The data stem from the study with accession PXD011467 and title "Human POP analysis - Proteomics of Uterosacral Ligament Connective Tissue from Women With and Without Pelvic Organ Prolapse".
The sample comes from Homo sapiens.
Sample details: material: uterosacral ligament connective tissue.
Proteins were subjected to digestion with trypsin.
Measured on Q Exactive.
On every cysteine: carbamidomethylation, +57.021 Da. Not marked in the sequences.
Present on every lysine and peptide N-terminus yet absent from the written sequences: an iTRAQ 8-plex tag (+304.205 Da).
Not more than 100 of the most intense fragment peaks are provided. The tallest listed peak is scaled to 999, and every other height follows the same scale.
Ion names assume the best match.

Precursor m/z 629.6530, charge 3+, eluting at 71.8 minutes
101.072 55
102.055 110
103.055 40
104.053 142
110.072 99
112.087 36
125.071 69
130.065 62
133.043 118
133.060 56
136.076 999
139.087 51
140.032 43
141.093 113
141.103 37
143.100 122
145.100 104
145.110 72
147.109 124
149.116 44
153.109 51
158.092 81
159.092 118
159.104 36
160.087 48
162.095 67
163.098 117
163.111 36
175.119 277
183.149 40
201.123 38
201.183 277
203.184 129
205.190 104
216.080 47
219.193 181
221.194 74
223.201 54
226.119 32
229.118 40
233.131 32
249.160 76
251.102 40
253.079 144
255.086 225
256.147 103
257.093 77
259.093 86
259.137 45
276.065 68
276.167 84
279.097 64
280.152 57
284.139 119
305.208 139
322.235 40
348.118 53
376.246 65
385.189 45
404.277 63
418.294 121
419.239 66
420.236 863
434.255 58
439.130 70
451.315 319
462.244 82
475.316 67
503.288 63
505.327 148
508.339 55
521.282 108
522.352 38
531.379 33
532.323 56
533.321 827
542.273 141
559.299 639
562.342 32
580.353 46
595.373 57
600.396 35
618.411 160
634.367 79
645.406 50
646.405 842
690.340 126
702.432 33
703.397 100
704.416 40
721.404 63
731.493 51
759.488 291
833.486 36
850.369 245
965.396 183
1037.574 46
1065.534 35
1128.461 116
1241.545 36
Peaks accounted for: 136.076: immonium Y, 420.236: b1, 646.405: b3, 533.321: b2, 559.299: y4, 759.488: b4, 175.119: y1, 850.369: y6, 965.396: y7, 618.411: a3, 505.327: a2, 104.053: immonium M, 542.273: y4-NH3, 690.340: y5, 284.139: PW internal, 159.092: immonium W, 133.043: immonium C(cam), 1128.461: y8, 256.147: PW-CO internal, 276.167: y2, 462.244: y3, 158.092: y1-NH3, 439.130: YDC internal, 276.065: DC internal, 279.097: YD internal, 280.152: y4^2, 731.493: a4, 1037.574: b6, 259.137: y2-NH3, 385.189: PWT internal, 251.102: YD-CO internal, 112.087: immonium R-NH3, 1241.545: y9
Best match: DLLLYDCMPWTR
Assignment confidence: firm
Calculated monoisotopic mass: 1885.9373 Da
Precursor error: -0.1 ppm
Explained intensity: 58%
Cleavages seen: 11 of 11
Protein: Beta-2-syntrophin (SNTB2, Q13425)
Location: 356-367
Taxon: Homo sapiens
Precursor neutral mass: 1885.937 Da
Residues whose order the peaks leave open: none